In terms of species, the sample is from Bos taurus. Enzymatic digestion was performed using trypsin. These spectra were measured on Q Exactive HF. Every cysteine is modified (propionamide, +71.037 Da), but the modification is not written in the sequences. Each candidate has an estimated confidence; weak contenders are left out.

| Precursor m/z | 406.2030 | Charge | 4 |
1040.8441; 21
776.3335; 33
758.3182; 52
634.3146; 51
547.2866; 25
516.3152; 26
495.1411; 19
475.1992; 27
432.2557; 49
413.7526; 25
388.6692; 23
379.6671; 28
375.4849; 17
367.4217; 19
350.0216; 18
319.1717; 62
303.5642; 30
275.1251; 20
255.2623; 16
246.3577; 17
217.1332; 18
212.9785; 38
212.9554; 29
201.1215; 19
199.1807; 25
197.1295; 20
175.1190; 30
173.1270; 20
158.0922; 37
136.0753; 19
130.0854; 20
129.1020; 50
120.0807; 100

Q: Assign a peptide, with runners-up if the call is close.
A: HHEAVDSIVSDISGR (confidence 99%)

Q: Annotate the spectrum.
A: 319.17 -> y3, 758.32 -> b7-H2O, 634.31 -> y6, 432.26 -> y4, 158.09 -> y1-NH3, 776.33 -> b7, 175.12 -> y1, 379.67 -> b7-H2O++, 475.20 -> b4, 547.29 -> y5, 388.67 -> b7++, 173.13 -> int SI-CO, 275.13 -> b2, 201.12 -> int SI

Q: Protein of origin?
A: Receptor expression-enhancing protein 6 (REEP6, Q32LG5), residues 147 to 161; number of other genes with the same peptide: 1.

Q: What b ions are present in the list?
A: b2, b4 and b7.

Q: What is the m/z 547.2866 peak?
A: The ion y5 gives the peak at m/z 547.2866; it corresponds to the last 5 residues (DISGR), charge 1+.